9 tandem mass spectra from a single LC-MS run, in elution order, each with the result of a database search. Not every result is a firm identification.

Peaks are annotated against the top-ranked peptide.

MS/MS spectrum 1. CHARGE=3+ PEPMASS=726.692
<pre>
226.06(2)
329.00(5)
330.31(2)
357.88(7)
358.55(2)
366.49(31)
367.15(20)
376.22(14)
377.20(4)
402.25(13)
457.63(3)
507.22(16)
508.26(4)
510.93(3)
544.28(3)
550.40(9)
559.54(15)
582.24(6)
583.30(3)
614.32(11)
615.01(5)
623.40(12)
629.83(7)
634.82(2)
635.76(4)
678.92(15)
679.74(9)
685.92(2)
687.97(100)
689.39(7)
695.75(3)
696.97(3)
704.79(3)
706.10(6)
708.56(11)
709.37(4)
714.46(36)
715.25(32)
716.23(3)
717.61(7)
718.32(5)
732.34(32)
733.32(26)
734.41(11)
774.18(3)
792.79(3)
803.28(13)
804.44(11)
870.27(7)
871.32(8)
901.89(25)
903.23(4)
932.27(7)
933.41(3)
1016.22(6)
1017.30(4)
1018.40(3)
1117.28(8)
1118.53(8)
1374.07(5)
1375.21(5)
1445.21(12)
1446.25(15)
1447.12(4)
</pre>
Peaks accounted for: y(1) +K[+229.1629] 376.22 | y(2) +M 507.22 | y(4) +PQ 732.34 | y(4)++ 366.49 | y(5) +A 803.28 | y(5)++ 402.25 | b(7) 1016.22 | b(8) +T 1117.28 | b(8)++ 559.54 | b(9)++ +Q 623.40 | b(10)++ +E 687.97 | b(14)++ 901.89 | b(8)-H2O++ 550.40 | b(9)-H2O++ 614.32 | b(10)-H2O++ 678.92 | b(11)-H2O++ or y(4)-H2O 714.46 | y(1) M+1 377.20 | y(2) M+1 508.26 | b(7) M+1 1017.30
Top candidate: [+229.1629]-GQNDEENTQEAPQMK[+229.1629] with an M+1 precursor (prob. 0.90); or [+229.1629]-GQN[+0.9840]DEENTQEAPQMK[+229.1629] (prob. 0.05)
Share of listed intensity explained: 55%

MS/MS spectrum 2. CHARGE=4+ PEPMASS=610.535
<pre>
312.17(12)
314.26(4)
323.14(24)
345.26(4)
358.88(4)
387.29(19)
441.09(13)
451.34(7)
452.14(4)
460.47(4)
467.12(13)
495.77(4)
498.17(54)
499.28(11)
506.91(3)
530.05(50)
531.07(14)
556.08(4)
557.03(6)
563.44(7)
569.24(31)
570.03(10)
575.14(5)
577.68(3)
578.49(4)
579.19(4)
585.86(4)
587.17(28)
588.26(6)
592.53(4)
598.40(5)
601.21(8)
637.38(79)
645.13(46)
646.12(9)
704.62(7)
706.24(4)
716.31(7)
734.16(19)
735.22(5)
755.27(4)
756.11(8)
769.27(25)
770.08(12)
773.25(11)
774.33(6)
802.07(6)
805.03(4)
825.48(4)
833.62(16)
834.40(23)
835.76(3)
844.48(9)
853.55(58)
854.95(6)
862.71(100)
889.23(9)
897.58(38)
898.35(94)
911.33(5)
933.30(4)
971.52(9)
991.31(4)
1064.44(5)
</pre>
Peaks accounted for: y(2) +HR 312.17 | y(3) +E 441.09 | y(4) +G 498.17 | y(5)++ +F 323.14 | y(7) +GA 773.25 | y(7)++ 387.29 | y(13)++ 805.03 | y(14)++ +P 853.55 | y(16)+++ +GF 637.38 | b(1) +[+229.1629]-N[+0.9840] 345.26 | b(3) +AN 530.05 | b(4) +G 587.17 | b(5) +F 734.16 | b(11)++ 769.27 | b(12)++ +E 833.62 | b(13)++ +G 862.71 | b(14)++ +A 898.35 | b(15)++ +F 971.52 | b(17)++ +GE 1064.44 | y(7)-H2O 755.27 | y(14)-H2O++ 844.48 | y(14)+++ or b(4)-H2O 569.24 | y(5) or y(11)++ 645.13 | b(14)-NH3++ or b(14)-H2O++ 889.23 | y(4) M+1 499.28 | b(3) M+1 531.07 | b(4) M+1 588.26 | b(5) M+1 735.22 | y(7) M+1 774.33
Top candidate: [+229.1629]-N[+0.9840]ANGFPYREEEEGAFGEHR (prob. 0.55); or [+229.1629]-NAN[+0.9840]GFPYREEEEGAFGEHR (prob. 0.45)

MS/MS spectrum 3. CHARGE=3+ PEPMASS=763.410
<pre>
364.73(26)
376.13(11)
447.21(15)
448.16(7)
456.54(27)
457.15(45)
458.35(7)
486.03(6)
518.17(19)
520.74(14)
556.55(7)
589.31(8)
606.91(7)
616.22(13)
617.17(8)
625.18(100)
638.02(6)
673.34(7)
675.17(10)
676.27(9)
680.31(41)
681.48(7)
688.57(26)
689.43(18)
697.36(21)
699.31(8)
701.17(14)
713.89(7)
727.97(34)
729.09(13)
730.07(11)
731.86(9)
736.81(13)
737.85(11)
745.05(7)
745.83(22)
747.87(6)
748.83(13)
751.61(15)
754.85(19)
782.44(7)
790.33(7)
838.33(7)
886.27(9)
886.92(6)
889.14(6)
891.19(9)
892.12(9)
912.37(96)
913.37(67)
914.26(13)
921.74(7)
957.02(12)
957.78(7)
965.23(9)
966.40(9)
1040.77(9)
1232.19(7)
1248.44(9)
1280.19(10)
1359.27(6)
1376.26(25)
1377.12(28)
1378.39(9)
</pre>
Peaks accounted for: y(1) +K[+229.1629] 376.13 | y(2) +A 447.21 | y(3) +A 518.17 | y(5)++ +PL 364.73 | y(7) +PS 912.37 | y(7)++ 457.15 | y(8)++ +Q 520.74 | y(12)++ 699.31 | b(5) 675.17 | b(6) +D 790.33 | b(7) +T 891.19 | b(10)++ +N[+0.9840]GN 589.31 | b(11) +A 1248.44 | b(11)++ 625.18 | b(12)++ +Q 688.57 | b(18)++ 957.02 | b(12)-H2O++ or b(12)-NH3++ 680.31 | y(16)++ or b(16)++ 886.27 | y(7) M+1 913.37
Top candidate: [+229.1629]-LSSSADTN[+0.9840]GNAQPSPLAAK[+229.1629] (prob. 0.85); or [+229.1629]-LSSSADTNGN[+0.9840]AQPSPLAAK[+229.1629] (prob. 0.10)
Share of listed intensity explained: 51%

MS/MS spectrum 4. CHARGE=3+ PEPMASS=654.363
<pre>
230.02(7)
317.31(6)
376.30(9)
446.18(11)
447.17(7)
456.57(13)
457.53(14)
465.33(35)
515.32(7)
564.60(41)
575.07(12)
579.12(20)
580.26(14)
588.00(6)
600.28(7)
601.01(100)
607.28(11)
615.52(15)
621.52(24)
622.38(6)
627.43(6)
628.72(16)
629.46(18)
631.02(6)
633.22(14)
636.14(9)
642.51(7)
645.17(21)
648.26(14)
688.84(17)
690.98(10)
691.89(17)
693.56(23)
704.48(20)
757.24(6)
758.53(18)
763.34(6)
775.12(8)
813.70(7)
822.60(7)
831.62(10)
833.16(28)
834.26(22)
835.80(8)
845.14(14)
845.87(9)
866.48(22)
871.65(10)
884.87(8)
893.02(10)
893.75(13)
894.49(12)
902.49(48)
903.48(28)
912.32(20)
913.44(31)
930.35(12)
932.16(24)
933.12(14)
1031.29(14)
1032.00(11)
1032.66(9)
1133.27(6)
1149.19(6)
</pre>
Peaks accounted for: y(5) 579.12 | y(8)++ +PPR 465.33 | y(11)++ +EVV 628.72 | y(12)++ +E 693.56 | y(14)++ +EE 822.60 | b(2) +[+229.1629]-SE 446.18 | b(3) +E 575.07 | b(5) +EE 833.16 | b(6) +V 932.16 | b(7) +V 1031.29 | b(13)++ 845.14 | b(14)++ +P 893.75 | b(13)-H2O++ 835.80 | b(8)++ or y(10)++ 564.60 | b(6) M+1 933.12
Top candidate: [+229.1629]-SEEEEVVPPRPPLPR with an M+1 precursor (prob. 0.99)
Share of listed intensity explained: 28%

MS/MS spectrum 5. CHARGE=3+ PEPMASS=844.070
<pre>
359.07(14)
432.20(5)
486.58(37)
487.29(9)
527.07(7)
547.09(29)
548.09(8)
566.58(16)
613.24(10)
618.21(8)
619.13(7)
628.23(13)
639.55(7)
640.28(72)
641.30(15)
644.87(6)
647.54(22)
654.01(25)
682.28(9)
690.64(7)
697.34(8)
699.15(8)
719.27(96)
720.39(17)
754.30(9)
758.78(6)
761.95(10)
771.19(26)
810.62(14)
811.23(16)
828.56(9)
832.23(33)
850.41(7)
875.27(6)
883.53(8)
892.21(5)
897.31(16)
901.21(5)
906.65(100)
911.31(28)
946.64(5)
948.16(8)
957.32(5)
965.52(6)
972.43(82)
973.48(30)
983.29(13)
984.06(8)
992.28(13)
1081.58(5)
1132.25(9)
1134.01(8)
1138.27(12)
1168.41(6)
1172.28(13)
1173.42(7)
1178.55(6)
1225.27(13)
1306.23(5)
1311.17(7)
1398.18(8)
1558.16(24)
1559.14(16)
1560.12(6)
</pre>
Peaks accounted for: y(4) 432.20 | y(5) +N[+0.9840] 547.09 | y(6) +A 618.21 | y(7) +T 719.27 | y(9) +GV 875.27 | y(10) +P 972.43 | y(10)++ 486.58 | y(11) +C[+57.0215] 1132.25 | y(11)++ 566.58 | y(14)++ +SGS 682.28 | b(1) +[+229.1629]-E 359.07 | b(4) +PAL 640.28 | b(6) +PL 850.41 | b(7) +D 965.52 | b(14)++ 828.56 | b(16)++ +GV 906.65 | b(18)++ +TA 992.28 | b(22)++ 1178.55 | b(11)-H2O++ 647.54 | b(21)-H2O++ 1134.01 | y(18)++ or b(16)-H2O++ 897.31 | y(5) M+1 548.09 | b(4) M+1 641.30 | y(7) M+1 720.39 | y(10) M+1 973.48
Top candidate: [+229.1629]-EPALPLDSDSGSC[+57.0215]PGVTAN[+0.9840]GEAR (prob. 0.98)
Share of listed intensity explained: 60%

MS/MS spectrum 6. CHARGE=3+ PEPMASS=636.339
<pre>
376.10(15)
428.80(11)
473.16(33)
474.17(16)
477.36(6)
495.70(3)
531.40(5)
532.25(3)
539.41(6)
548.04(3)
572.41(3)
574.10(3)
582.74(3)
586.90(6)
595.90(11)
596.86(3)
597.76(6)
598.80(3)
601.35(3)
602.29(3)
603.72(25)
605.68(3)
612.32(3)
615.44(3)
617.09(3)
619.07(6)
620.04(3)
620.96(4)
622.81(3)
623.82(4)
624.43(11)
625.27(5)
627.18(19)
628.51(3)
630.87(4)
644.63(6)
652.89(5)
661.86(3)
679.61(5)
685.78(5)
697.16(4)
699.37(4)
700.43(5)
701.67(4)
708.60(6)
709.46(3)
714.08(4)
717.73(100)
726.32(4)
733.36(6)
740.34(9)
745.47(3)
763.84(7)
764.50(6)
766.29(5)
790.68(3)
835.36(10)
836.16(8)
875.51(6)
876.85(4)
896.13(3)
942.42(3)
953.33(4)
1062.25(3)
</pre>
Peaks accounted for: y(1) +K[+229.1629] 376.10 | y(2) +P 473.16 | y(3) +E 602.29 | b(9)++ 595.90 | b(11)++ +NE 717.73
Top candidate: [+229.1629]-SILNSMDAENEPK[+229.1629] with an M+1 precursor (prob. 0.80)

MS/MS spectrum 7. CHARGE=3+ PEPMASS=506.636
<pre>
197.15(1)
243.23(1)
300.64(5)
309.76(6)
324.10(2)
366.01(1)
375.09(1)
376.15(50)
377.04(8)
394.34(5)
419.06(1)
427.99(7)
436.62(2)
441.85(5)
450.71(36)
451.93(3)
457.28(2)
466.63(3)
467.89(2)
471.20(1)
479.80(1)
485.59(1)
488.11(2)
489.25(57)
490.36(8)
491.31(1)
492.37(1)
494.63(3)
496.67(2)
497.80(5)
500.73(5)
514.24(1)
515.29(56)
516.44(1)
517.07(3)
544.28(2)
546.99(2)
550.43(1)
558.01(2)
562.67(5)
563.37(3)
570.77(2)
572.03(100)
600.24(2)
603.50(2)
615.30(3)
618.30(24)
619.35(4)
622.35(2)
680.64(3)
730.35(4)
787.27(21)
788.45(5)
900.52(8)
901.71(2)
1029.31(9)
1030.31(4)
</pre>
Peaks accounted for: y(1) +K[+229.1629] 376.15 | y(2) +I 489.25 | y(3) +E 618.30 | y(3)++ 309.76 | b(2) +[+229.1629]-IN 457.28 | b(4) +SA 615.30 | b(5) +N[+0.9840] 730.35 | b(6) +G 787.27 | b(6)++ 394.34 | b(7) +L 900.52 | b(7)++ 450.71 | b(8) +E 1029.31 | b(8)++ 515.29 | b(9)++ +I 572.03 | y(3)-H2O 600.24 | b(9)-H2O++ 562.67 | y(1) M+1 377.04 | y(2) M+1 490.36 | y(3) M+1 619.35 | b(7) M+1 901.71 | b(8) M+1 1030.31
Top candidate: [+229.1629]-INSAN[+0.9840]GLEIK[+229.1629] (prob. 0.98)
Share of listed intensity explained: 83%

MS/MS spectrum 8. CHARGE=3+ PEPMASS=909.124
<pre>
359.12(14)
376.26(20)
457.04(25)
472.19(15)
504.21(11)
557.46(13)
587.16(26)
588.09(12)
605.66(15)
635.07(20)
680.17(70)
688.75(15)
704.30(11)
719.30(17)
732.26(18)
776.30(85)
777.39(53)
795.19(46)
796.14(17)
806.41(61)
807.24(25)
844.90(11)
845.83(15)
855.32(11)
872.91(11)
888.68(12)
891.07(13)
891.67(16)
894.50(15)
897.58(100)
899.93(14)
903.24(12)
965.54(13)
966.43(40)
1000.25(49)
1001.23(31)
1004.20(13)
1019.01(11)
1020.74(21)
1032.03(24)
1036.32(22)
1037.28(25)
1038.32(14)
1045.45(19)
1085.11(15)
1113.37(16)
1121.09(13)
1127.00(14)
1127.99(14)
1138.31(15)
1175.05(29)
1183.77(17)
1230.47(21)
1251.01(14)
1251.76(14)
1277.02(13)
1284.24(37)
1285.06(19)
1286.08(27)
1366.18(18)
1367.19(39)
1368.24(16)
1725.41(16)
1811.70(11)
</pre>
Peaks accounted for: y(1) +K[+229.1629] 376.26 | y(2) +Q 504.21 | y(4) +NT 719.30 | y(5) +G 776.30 | y(6)++ +H 457.04 | y(7) +S 1000.25 | y(8) +L 1113.37 | y(10)++ +NM 680.17 | y(13)++ +TND 844.90 | y(15)++ +IQ 965.54 | y(16)++ +C[+57.0215] 1045.45 | y(17)++ +Y 1127.00 | y(18)++ +I 1183.77 | b(2) +[+229.1629]-EI 472.19 | b(3) +Y 635.07 | b(4) +C[+57.0215] 795.19 | b(6) +IQ 1036.32 | b(11)++ 806.41 | b(13) +LS 1811.70 | b(18)++ 1175.05 | y(3)-H2O 587.16 | y(14)-H2O++ 899.93 | b(13)-H2O++ 897.58 | b(1) or y(1)-NH3 359.12 | b(14)-NH3++ or b(14)-H2O++ 966.43 | y(3)-H2O M+1 588.09 | y(5) M+1 777.39 | b(4) M+1 796.14 | y(7) M+1 1001.23
Top candidate: [+229.1629]-EIYC[+57.0215]IQTNDNMLSHGNTQK[+229.1629] with an M+1 precursor (prob. 0.99)
Share of listed intensity explained: 59%

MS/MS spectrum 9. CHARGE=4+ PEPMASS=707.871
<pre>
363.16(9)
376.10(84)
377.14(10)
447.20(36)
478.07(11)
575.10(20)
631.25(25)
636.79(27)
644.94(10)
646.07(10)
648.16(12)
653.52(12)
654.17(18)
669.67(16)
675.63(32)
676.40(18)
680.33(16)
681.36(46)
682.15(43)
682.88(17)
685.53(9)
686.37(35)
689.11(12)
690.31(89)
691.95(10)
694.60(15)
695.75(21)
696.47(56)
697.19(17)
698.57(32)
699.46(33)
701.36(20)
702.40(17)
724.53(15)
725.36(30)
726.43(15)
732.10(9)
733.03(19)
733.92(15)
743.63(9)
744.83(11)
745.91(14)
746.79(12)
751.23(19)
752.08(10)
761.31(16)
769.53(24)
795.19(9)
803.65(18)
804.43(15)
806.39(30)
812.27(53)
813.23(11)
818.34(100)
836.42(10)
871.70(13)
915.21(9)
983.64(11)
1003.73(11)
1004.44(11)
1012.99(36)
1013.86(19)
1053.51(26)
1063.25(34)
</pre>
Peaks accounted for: y(1) +K[+229.1629] 376.10 | y(2) +A 447.20 | y(3) +Q 575.10 | y(11)++ 690.31 | y(13)++ +AS 769.53 | b(4) 631.25 | b(12)++ 681.36 | b(19)++ 1012.99 | y(1) M+1 377.14
Top candidate: [+229.1629]-QTTAPATMSTAASGTTM[+15.9949]GLVEQAK[+229.1629] with an M+1 precursor (prob. 0.60); or [+229.1629]-QTTAPATM[+15.9949]STAASGTTMGLVEQAK[+229.1629] with an M+1 precursor (prob. 0.30)

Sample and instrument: The study covers Homo sapiens and Mus musculus. Recorded for this sample: material: hippocampus; tmt channels: Ubqln2 knockout and wild type littermates mixed; method: TMT10-plex SPS-MS3, Orbitrap Fusion; fraction: 5. Digestion was done with trypsin. Fragmentation by CID. Low-resolution MS/MS; allow 0.5 m/z on fragment masses.